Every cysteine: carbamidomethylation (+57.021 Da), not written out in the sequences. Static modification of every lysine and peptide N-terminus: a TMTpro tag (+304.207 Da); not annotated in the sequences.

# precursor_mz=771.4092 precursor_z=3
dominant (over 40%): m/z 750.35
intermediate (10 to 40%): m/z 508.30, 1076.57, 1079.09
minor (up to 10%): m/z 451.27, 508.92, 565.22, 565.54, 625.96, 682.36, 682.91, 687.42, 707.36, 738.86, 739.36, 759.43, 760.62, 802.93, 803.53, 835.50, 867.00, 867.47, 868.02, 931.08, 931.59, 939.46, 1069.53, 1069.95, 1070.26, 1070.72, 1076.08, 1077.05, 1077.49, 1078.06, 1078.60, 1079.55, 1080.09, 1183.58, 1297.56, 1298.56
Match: YKDNPFSLGESFGSR
Chance of being right: 90%
Close rivals: none
Modified residues: only the fixed ones | Formula: C92[13C]14H160N22[15N]4O31 | Theoretical neutral mass: 2311.2094 Da | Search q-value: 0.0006 | Observed mass: 2311.206 Da | Residues the ladder does not order: Y1-D3, P5-F6, S7-L8, E10-R15
Explained peaks:
508.30  b3²⁺
682.36  y6
687.42  b6²⁺
739.36  y7
939.46  y9
1183.58  y11
1297.56  y12
1298.56  y12 isotope

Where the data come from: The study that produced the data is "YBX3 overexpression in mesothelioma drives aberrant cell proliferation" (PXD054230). Taxon: Homo sapiens. Sample details: material: cultured cells; mixed conditions: mesothelioma patient-derived cell lines 7T, 8T, 13T and healthy primary control cells. The proteins were cleaved with trypsin. Note that the data were acquired on Orbitrap Fusion Lumos with CID fragmentation. Expect fragment mass errors of up to 0.5 m/z.